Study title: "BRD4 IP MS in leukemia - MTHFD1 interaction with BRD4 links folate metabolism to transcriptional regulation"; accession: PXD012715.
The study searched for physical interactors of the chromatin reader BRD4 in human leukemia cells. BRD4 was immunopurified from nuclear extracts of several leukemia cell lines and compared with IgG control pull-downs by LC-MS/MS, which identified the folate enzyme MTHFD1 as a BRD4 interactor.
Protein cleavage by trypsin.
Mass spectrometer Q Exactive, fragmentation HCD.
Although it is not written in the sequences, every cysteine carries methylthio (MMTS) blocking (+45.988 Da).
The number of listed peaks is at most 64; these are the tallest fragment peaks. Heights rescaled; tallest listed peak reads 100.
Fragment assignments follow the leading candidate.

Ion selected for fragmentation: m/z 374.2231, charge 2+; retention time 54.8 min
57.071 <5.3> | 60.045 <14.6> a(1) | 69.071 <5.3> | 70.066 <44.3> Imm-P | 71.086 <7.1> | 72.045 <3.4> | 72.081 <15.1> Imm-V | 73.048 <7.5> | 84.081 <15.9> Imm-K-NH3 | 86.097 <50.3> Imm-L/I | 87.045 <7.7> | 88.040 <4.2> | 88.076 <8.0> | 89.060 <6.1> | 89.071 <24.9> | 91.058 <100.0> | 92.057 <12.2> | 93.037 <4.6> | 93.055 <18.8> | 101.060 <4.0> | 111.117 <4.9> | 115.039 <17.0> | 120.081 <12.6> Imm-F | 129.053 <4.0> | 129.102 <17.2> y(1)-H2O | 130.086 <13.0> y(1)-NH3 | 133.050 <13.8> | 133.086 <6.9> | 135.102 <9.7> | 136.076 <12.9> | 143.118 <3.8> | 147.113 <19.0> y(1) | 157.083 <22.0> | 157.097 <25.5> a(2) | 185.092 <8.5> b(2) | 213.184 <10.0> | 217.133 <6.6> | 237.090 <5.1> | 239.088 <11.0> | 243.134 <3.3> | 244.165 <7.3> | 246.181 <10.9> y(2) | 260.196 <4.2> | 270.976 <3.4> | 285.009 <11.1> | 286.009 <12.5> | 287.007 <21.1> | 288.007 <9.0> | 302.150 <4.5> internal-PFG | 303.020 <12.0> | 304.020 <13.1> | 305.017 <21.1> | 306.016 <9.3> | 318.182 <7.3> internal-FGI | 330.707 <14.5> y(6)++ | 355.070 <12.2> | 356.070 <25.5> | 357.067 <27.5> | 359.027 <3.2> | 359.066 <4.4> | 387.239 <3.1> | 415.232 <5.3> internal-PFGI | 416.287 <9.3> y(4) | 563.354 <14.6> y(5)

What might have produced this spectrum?
SPFGIVK
Probability correct: 0.99

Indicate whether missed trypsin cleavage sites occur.
No missed sites.

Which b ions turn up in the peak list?
b2.

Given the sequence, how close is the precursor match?
The error is -1.4 ppm, given a calculated m/z of 374.2236.